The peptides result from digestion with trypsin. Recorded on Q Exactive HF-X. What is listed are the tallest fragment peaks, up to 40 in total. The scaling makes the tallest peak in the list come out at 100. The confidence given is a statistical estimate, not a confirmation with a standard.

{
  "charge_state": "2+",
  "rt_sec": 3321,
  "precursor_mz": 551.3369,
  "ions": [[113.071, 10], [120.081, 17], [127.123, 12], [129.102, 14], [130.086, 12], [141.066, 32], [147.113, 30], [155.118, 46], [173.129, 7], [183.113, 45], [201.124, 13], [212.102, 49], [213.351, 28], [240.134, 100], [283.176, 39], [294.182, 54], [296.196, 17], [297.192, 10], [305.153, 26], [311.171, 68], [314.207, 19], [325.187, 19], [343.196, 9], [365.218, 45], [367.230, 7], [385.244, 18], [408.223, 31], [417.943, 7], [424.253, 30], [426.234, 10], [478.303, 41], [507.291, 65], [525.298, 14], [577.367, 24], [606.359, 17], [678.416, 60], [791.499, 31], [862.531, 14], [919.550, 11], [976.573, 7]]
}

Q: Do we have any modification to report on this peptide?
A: Yes. Modification entry: an acetaldehyde adduct on the N-terminus.

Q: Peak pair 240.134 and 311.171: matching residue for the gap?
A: Between the peaks lies a gap of 71.037, matching alanine (A), for which the residue mass is 71.037.

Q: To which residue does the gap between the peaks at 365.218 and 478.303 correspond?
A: Gap of 113.085 observed, consistent with residue mass 113.084 for leucine or isoleucine (L/I).

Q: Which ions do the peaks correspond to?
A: y1 at 147.11 | y2 at 294.18 | y3 at 365.22 | y4 at 478.30 | y5 at 577.37 | y6 at 678.42 | y7 at 791.50 | y8 at 862.53 | y9 at 919.55 | y10 at 976.57 | b2 at 183.11 | b3 at 240.13 | b4 at 311.17 | b5 at 424.25 | b6 at 525.30 | y1-18 at 129.10 | y1-17 at 130.09 | b6-18 at 507.29 | b7-18 at 606.36 | a2 at 155.12 | a4 at 283.18 | int(TV-28) at 173.13 | int(TV) at 201.12 | int(LTV-18) at 296.20 | int(LTV) at 314.21 | int(GALT) at 343.20 | int(ALTV) at 385.24 | F immonium at 120.08

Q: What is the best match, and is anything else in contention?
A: (+26.02)-VGGALTVLAFK
Estimated confidence: 0.90

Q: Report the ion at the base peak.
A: m/z: 240.134 | Ion: b3 | Description: the first 3 residues (VGG), charge 1+

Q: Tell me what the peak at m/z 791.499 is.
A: Identity of m/z 791.499: y7 - the last 7 residues (LTVLAFK), charge 1+.